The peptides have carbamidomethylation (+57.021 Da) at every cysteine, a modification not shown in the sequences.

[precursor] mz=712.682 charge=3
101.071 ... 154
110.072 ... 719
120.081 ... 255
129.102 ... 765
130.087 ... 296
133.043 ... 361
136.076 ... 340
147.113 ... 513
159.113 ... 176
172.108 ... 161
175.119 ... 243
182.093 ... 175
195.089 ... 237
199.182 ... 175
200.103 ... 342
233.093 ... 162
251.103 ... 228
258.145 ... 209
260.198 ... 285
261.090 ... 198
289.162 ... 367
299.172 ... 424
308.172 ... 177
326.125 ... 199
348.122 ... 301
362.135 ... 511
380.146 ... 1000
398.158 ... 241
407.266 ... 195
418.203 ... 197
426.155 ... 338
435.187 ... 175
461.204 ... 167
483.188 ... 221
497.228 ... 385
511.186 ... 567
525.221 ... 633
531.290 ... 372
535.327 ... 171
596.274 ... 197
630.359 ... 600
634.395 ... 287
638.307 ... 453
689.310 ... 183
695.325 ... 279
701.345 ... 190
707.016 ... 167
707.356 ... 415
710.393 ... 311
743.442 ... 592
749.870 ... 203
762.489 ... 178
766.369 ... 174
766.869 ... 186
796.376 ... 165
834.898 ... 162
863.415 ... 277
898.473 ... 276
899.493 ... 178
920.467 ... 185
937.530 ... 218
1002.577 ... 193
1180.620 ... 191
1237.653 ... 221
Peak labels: a2 101.071; immonium H 110.072; immonium F 120.081; y1-H2O 129.102; y1-NH3 130.087; immonium C(cam) 133.043; y1 147.113; y2 260.198; a4 398.158; y3 407.266; b4 426.155; a5 497.228; b5 525.221; y4 535.327; y5 634.395; b6 638.307; b7 695.325; p-NH3^3+ 707.016; p-NH3^3+ isotope 707.356; y13^2+ 749.870; y6 762.489; b8 796.376; y10 1180.620
Possible sequences:
  AGCHVIGTCSSDEKVQFLK: 0.99
Mods: only the fixed ones; Elemental formula: C90H146N26O30S2; Monoisotopic mass: 2135.0140 Da; Matched intensity: 40%; Bond coverage: 12 of 18; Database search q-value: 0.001; Protein: 15-oxoprostaglandin 13-reductase (DPMN_053665, A0A9D4HP17); Position in protein: 169-187; Termini: one end was not made by the enzyme

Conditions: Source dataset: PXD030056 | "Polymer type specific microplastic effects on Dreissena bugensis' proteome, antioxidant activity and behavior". Derived from Dreissena rostriformis bugensis. Quagga mussels (Dreissena bugensis) were exposed for nine days to microplastic particles of polyamide, polyethylene terephthalate, polystyrene or polylactic acid, or to ground mussel shell as a natural particle control. Behaviour, antioxidant enzyme activity and the digestive gland proteome were compared between exposure groups. The protease here was trypsin. Data acquired on Q Exactive HF-X.